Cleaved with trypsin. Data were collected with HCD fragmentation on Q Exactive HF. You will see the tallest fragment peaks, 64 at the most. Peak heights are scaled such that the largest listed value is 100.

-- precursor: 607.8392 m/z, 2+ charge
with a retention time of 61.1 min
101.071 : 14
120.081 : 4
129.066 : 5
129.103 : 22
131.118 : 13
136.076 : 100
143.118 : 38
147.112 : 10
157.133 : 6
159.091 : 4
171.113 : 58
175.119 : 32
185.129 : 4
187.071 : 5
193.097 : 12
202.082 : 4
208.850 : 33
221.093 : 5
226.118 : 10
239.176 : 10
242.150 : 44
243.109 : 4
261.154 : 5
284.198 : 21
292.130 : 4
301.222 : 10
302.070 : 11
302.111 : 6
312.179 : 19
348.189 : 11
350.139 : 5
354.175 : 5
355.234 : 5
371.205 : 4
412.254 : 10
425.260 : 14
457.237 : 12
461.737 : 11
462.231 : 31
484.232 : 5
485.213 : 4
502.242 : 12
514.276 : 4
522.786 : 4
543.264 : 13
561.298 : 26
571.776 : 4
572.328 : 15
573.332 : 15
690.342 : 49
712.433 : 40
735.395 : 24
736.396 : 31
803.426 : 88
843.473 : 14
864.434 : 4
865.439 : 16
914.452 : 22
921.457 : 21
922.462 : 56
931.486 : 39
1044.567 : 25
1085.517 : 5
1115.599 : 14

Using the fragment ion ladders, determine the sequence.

At charge 2+, a precursor m/z of 607.8392 gives a neutral mass of 1213.664 Da.

From the C-terminus, the y series, with water plus one proton (19.018) as its origin:
y1 147.112: +128.094 = K
y2 261.154: +114.042 = N
y3 348.189: +87.035 = S
y4 462.231: +114.042 = N
y5 561.298: +99.067 = V
y6 690.342: +129.044 = E
y7 803.426: +113.084 = L/I
y8 931.486: +128.060 = Q
y9 1044.567: +113.081 = L/I
y10 1115.599: +71.032 = A
What remains between the final y ion and the whole peptide (MH+)? 99.07 = V

b ions: N-terminus first, starting mass one proton (1.007):
b2 171.113: +170.106 = a gap that may be A + V, or G + L/I (this step gives no order)
b3 284.198: +113.085 = L/I
b4 412.254: +128.056 = Q

Answer: the peptide is VALQLEVNSNK, with calculated mass 1213.667 Da. The mass differences alone cannot distinguish L from I.

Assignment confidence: confident
Interpreted peaks: 803.426 = y7, 171.113 = b2, 690.342 = y6, 931.486 = y8, 143.118 = a2, 462.231 = y4, 561.298 = y5, 1044.567 = y9, 129.103 = y1-H2O, 914.452 = y8-NH3, 284.198 = b3, 101.071 = immonium Q, 1115.599 = y10, 457.237 = y8-H2O^2+, 348.189 = y3, 147.112 = y1, 412.254 = b4, 261.154 = y2, 355.234 = int. LQL, 522.786 = y9^2+, 514.276 = y9-NH3^2+
Probable co-eluting peptide: AGYGEYFIHR (2+), giving 129.066 = b2, 175.119 = y1, 292.130 = b3, 312.179 = y2, 425.260 = y3, 572.328 = y4, 735.395 = y5, 864.434 = y6, 921.457 = y7